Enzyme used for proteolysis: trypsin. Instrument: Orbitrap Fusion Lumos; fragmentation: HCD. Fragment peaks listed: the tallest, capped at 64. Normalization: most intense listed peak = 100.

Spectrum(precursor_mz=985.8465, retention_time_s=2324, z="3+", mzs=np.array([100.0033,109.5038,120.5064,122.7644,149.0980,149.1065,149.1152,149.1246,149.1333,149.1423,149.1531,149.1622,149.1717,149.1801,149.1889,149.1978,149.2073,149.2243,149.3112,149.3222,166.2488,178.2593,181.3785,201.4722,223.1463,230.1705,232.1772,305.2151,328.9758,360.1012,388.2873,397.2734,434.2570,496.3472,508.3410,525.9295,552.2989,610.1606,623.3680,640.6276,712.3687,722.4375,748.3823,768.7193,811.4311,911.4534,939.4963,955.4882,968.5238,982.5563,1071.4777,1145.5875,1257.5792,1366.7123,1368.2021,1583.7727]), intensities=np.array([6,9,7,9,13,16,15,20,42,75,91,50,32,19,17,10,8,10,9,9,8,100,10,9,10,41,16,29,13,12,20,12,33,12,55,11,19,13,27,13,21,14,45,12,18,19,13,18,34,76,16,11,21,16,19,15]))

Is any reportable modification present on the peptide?
Yes, record a TMTpro tag on the N-terminus, carbamidomethylation on C6, oxidation on M10, a TMTpro tag on K11 and a TMTpro tag on K17.

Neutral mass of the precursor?
2954.518 Da, i.e. (m/z − 1.00728) × 3.

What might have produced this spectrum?
[TMTpro]-EQADYC[Carbamidomethyl]VSHM[Oxidation]K[TMTpro]PYVDGK[TMTpro], 0.99

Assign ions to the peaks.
{"y2 +GK[TMTpro]": 508.3410, "y3 +D": 623.3680, "y4 +V": 722.4375, "y6 +PY": 982.5563, "b1 +[TMTpro]-E": 434.2570, "b4 +QAD": 748.3823, "b5 +Y": 911.4534, "b6 +C[Carbamidomethyl]": 1071.4777, "b8 +VS": 1257.5792, "whole tag": 305.2151}

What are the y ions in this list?
y2, y3, y4 and y6.

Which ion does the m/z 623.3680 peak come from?
At m/z 623.3680 the ion is y3, which denotes the last 3 residues (DGK), charge 1+.

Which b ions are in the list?
b1, b4, b5, b6 and b8.

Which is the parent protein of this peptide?
Spectrin alpha chain, non-erythrocytic 1 (Sptan1, P16546), residues 2436 to 2452.